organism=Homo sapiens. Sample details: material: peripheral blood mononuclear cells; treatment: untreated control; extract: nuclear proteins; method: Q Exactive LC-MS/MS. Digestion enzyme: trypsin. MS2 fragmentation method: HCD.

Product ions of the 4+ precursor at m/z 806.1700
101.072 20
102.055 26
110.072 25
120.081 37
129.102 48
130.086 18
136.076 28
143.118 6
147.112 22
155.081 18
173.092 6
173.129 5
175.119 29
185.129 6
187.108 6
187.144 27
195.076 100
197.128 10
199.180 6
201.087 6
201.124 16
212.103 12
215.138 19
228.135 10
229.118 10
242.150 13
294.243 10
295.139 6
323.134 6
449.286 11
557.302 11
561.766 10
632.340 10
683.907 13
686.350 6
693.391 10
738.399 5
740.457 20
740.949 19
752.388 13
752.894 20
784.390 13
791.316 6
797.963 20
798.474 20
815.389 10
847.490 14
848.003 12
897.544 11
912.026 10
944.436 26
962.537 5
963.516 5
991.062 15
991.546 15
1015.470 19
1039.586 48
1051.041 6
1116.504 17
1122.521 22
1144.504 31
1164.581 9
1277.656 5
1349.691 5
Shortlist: {"GRLTEEEEAEPGTEVDLAVLADLALTPARR": "confident"}
PTMs: none; Molecular formula: C137H229N39O50; Bond coverage: 16 of 29; Protein match: Histone-lysine N-methyltransferase SETD1A (SETD1A, O15047); Protein positions: 1237-1266; Organism: Homo sapiens
Annotation: 175.119 = y1 +R; 449.286 = y8++; 683.907 = y13++; 740.457 = y14++ +L; 797.963 = y15++ +D; 847.490 = y16++ +V; 912.026 = y17++ +E; 962.537 = y18++ +T; 991.062 = y19++ +G; 1039.586 = y20++ +P; 693.391 = y20+++; 752.894 = y28++++; 557.302 = b5; 686.350 = b6 +E; 815.389 = b7 +E; 944.436 = b8 +E; 1015.470 = b9 +A; 1144.504 = b10 +E; 102.055 = imm(E)